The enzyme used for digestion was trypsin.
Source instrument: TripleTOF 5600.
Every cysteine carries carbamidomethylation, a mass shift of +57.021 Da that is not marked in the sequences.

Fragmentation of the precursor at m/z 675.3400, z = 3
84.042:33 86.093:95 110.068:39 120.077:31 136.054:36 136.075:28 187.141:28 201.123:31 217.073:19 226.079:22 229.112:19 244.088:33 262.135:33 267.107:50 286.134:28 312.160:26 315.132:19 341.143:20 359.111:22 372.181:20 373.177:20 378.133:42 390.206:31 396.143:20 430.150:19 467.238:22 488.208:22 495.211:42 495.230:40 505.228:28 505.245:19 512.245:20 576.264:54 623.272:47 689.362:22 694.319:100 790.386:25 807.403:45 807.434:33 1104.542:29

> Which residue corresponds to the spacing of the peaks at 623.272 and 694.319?
A gap of 71.047 fits alanine (A), residue mass 71.037.

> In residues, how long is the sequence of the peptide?
A total of 19 residues.

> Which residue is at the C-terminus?
Lysine (K).

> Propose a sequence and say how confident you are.
1. HEEVQALLGDAATIADQDK [0.99]

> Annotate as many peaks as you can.
262.14 is y2+, 267.11 is b2+, 315.13 is ADQ internal, 372.18 is y3-H2O+, 373.18 is y3-NH3+, 390.21 is y3+, 488.21 is y4-NH3+, 495.21 is b4+, 505.23 is y4+, 576.26 is y5+, 623.27 is b5+, 694.32 is b6+, 790.39 is y7+, 807.40 is b7+